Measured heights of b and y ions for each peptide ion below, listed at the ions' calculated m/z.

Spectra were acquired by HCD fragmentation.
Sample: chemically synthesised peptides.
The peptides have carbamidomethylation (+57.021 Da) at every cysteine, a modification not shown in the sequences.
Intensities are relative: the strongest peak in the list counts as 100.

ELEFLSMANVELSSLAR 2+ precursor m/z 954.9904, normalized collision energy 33
175.12	83	y1
243.13	46	b2
246.16	16	y2
372.18	12	b3
533.30	17	y5
775.43	13	y7
850.40	15	b7
988.54	27	y9
1059.58	43	y10
1190.62	30	y11
1277.65	100	y12
1390.74	18	y13

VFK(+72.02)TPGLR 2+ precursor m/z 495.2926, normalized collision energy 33
175.12	11	y1
221.64	1	y4²⁺
247.14	9	b2
288.20	1	y2
345.22	3	y3
372.22	2	y6²⁺
442.28	67	y4
445.76	12	y7²⁺
447.26	12	b3
543.32	69	y5
548.31	1	b4
743.44	100	y6
890.51	25	y7

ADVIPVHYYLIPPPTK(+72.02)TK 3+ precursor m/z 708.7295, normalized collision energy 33
147.11	5	y1
187.07	4	b2
248.16	2	y2
286.14	20	b3
323.69	7	y5²⁺
372.22	43	y6²⁺
399.22	6	b4
420.74	61	y7²⁺
448.28	5	y3
496.28	4	b5
549.32	4	y4
615.36	3	y10²⁺
646.38	35	y5
732.40	9	b7
743.43	61	y6
840.48	100	y7
895.47	14	b8
953.57	5	y8
989.54	6	b17²⁺
1058.53	29	b9
1171.61	42	b10
1229.71	2	y10
1284.70	11	b11

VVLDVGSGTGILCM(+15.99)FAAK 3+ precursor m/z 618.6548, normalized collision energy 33
147.11	100	y1
199.14	68	b2
218.15	30	y2
289.19	23	y3
427.26	43	b4
436.26	19	y4
583.29	25	y5
885.47	16	b10
1026.51	11	y9

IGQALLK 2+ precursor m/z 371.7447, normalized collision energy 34
147.11	84	y1
171.11	14	b2
260.20	11	y2
299.17	48	b3
370.21	15	b4
483.29	4	b5
629.40	100	y6

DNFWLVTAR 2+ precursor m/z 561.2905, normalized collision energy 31
175.12	94	y1
230.08	99	b2
246.16	15	y2
347.20	36	y3
377.15	24	b3
446.27	52	y4
503.78	1	y8²⁺
559.36	100	y5
563.22	5	b4
745.44	71	y6
892.50	29	y7

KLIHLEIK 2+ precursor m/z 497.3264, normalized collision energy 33
147.11	100	y1
242.19	16	b2
260.20	52	y2
320.19	7	y5²⁺
355.27	8	b3
367.73	16	b6²⁺
376.74	10	y6²⁺
389.24	18	y3
433.28	8	y7²⁺
492.33	21	b4
502.32	34	y4
605.41	8	b5
639.38	64	y5
734.46	34	b6
752.47	83	y6
847.54	18	b7
865.55	49	y7

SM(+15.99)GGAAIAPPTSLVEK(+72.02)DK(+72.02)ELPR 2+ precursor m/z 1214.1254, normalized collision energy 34
175.12	13	y1
235.07	4	b2
272.17	16	y2
385.26	9	y3
420.15	10	b5
491.19	13	b6
604.28	7	b7
714.41	21	y5
828.45	4	y13²⁺
876.97	41	y14²⁺
1029.56	8	y7
1158.60	13	y8
1170.61	4	y21²⁺
1257.67	8	y9
1370.75	4	y10
1457.78	5	y11
1558.83	5	y12
1655.89	12	y13
1752.94	100	y14
1823.97	31	y15
1937.06	4	y16